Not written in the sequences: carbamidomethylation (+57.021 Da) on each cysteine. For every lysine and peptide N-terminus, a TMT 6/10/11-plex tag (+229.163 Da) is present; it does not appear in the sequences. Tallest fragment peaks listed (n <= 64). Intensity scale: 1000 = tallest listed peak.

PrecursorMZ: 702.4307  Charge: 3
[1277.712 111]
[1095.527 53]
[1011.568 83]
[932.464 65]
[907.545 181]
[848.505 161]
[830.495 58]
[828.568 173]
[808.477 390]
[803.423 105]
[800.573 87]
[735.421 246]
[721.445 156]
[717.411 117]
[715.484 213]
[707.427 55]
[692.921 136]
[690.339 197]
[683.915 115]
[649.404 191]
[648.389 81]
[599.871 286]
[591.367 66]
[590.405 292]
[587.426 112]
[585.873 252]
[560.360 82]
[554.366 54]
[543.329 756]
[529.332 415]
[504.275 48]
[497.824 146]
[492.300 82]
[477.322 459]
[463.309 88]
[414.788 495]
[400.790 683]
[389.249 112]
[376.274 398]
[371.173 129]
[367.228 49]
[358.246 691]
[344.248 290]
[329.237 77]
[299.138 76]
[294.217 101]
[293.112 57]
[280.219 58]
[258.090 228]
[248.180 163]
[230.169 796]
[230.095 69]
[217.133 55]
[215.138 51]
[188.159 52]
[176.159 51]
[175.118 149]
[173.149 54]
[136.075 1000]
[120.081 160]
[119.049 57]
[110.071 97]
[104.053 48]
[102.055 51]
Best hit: KQIPCIVSMLTK [near certain, 99%]
Mods: only the fixed ones
Chemical formula: C86[13C]12H172N19[15N]3O23S2
Intensity explained: 54%
Bond coverage: 11 of 11
From protein: Caspase-3 (Casp3, P70677)
Protein positions: 260-271
Taxon: Mus musculus
Measured neutral mass: 2104.270 Da
Residues whose order the peaks leave open: none
Peak identities: y1 376.274, y2 477.322, y3 590.405, y4 721.445, y5 808.477, y6 907.545, y9 1277.712, b1 587.426, b1++ 294.217, b2 715.484, b2++ 358.246, b3 828.568, b3++ 414.788, b4++ 463.309, b5++ 543.329, b6++ 599.871, b7++ 649.404, b8++ 692.921, b8-H2O++ 683.915, a3 800.573, int(LT) 215.138, int(PC-CO) 230.095, int(PC) 258.090, int(IPC) 371.173, immonium M 104.053, whole tag 230.169

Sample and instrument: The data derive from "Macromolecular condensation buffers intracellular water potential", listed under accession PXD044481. Source species: Mus musculus. Recorded for this sample: material: primary lung fibroblasts; tmt channels: control, hypoosmotic, hyperosmotic, low temperature, high temperature (duplicates) mixed in one run. Proteolytic enzyme: trypsin. Tandem mass spectra were obtained on Q Exactive by means of HCD fragmentation.